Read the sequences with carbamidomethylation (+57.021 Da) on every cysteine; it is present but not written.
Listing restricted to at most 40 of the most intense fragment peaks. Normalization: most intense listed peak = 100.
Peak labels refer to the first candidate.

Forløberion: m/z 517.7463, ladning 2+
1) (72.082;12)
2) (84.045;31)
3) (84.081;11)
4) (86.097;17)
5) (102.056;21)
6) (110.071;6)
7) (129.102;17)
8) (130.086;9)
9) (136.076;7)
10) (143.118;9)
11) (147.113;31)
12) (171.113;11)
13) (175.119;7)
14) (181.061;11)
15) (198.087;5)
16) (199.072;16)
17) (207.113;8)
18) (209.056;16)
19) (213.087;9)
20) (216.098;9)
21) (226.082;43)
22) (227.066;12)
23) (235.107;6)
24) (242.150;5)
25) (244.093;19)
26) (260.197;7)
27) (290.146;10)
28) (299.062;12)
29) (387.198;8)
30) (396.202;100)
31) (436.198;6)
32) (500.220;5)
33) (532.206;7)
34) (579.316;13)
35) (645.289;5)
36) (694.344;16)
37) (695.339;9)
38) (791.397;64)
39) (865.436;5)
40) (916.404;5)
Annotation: 84.045 immonium E-H2O, 84.081 immonium K-NH3, 86.097 immonium L/I, 102.056 a1, 129.102 y1-H2O, 130.086 y1-NH3, 147.113 y1, 213.087 int PD, 216.098 a2, 226.082 b2-H2O, 227.066 b2-NH3, 244.093 b2, 260.197 y2, 387.198 y7-H2O++, 396.202 y7++, 532.206 int PDSTM, 579.316 y5, 645.289 int PDSTMI, 694.344 y6, 791.397 y7
Rank 1: ENPDSTMIK
Probability correct: 0.99
Runners-up: none
Modifications: none | Chemical formula: C42H71N11O17S | Bond coverage: 5 of 8 | Order not shown by the fragments: E1-N2, S5-M7

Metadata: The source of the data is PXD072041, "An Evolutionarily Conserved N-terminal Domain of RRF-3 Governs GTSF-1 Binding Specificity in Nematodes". The study's record names Caenorhabditis briggsae and Pristionchus pacificus. Protein cleavage by trypsin. Fragmentation was carried out by HCD, with Q Exactive Plus as the instrument.